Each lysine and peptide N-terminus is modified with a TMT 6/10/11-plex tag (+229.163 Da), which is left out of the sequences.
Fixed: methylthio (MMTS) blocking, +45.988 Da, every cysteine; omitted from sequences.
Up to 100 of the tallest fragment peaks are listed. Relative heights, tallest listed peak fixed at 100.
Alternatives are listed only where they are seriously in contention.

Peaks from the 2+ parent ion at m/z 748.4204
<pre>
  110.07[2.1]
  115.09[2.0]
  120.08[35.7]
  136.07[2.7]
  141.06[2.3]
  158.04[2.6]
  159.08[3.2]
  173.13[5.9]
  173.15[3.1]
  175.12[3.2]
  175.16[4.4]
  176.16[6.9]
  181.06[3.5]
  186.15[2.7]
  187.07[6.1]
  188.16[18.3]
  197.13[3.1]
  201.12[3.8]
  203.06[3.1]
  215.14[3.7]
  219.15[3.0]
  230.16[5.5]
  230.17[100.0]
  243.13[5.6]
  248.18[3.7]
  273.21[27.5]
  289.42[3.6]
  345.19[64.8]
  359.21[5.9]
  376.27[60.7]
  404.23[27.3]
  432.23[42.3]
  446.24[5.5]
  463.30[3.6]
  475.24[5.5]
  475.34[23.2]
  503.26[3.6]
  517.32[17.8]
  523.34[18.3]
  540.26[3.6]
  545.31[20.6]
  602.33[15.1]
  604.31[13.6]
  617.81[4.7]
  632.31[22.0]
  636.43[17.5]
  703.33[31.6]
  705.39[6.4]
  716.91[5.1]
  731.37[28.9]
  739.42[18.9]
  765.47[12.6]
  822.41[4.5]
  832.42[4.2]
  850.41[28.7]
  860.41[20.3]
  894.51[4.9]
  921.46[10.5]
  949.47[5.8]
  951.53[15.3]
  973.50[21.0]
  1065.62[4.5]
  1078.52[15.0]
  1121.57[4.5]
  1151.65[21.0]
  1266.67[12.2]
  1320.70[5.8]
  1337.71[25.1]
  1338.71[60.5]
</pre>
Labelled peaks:
376.27  y1 +K
523.34  y2 +F
636.43  y3 +L
765.47  y4 +E
894.51  y5 +E
951.53  y6 +G
1151.65  y8 +SL
345.19  b1 +D
432.23  b2 +S
545.31  b3 +L
602.33  b4 +G
731.37  b5 +E
860.41  b6 +E
973.50  b7 +L
404.23  a2
517.32  a3
832.42  a6
739.42  precursor-H2O++
159.08  int. GE-CO
173.13  int. SL-CO
187.07  int. GE
201.12  int. SL
215.14  int. EL-CO
243.13  int. EL
120.08  F immonium
230.17  cleaved tag
Proposed sequence: DSLGEELFK
Conf.: high, 99%
Modified residues: only the fixed ones | Chemical formula: C62[13C]8H112N12[15N]2O21 | Theoretical neutral mass: 1494.8336 Da | Precursor mass error: -4.9 ppm | Matched intensity: 59% | Bond coverage: 8 of 8 | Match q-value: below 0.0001 | Observed mass: 1494.826 Da

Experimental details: Species in the dataset: Mus musculus and Rattus norvegicus. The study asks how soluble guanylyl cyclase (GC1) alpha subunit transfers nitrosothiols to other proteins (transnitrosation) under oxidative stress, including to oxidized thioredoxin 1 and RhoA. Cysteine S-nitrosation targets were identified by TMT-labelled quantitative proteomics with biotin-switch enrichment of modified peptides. For digestion, trypsin was used. The measurements were made on Q Exactive HF.